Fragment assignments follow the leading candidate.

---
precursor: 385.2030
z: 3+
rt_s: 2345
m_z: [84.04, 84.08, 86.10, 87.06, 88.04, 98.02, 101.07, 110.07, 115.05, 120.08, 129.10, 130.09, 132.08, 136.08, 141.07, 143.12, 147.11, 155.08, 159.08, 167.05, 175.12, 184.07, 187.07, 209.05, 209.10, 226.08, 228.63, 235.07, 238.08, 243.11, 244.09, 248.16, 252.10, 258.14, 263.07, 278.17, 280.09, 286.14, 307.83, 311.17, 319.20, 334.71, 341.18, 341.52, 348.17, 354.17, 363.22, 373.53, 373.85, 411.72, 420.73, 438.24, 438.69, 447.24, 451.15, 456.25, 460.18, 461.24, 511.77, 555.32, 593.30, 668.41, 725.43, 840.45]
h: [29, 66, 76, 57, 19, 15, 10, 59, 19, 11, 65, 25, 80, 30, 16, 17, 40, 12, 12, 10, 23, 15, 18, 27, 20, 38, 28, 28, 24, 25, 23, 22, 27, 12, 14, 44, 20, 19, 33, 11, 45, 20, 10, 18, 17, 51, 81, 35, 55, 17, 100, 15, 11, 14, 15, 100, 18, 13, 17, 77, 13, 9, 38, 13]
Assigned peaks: immonium Q-NH3 84.04 | immonium K-NH3 84.08 | immonium L/I 86.10 | a(1) 87.06 | immonium D 88.04 | immonium Q 101.07 | immonium H 110.07 | y(1)-H2O 129.10 | y(1)-NH3 130.09 | y(1) 147.11 | internal-AD-CO 159.08 | internal-AD 187.07 | internal-HA 209.10 | b(2)-NH3 226.08 | y(4)++ 228.63 | b(2) 243.11 | internal-ADG 244.09 | y(2) 248.16 | y(5)++ 278.17 | internal-DGL 286.14 | y(3) 319.20 | y(6)++ 334.71 | y(7)++ 363.22 | y(8)-H2O++ 411.72 | y(8)++ 420.73 | y(4)-H2O 438.24 | y(9)-H2O++ 447.24 | y(4) 456.25 | y(10)-NH3++ 511.77 | y(5) 555.32 | y(6) 668.41 | y(7) 725.43
Putative peptide: NQADGLVHATK (0.99)
PTMs: none
Mass error: -1.4 ppm
Backbone bonds with an ion: 9 of 10
Measured neutral mass: 1152.587 Da
Stretches of unproven order: N1-Q2

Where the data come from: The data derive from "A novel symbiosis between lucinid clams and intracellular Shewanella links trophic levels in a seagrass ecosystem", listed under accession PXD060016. Metaproteomic study of gill tissue from the lucinid clam Loripes orbiculatus collected in intertidal seagrass meadows at two sites, characterising the sulfur-oxidizing symbiont and a novel intracellular Shewanella symbiont. Twenty specimens (10 per site) were analysed. Experimental condition: organism: Loripes orbiculatus with symbionts (Candidatus Thiodiazotropha taylori, Shewanella sp.); material: gill tissue; setting: intertidal seagrass sediment. Digested with trypsin. For these measurements the instrument was Q Exactive HF and fragmentation was done by HCD.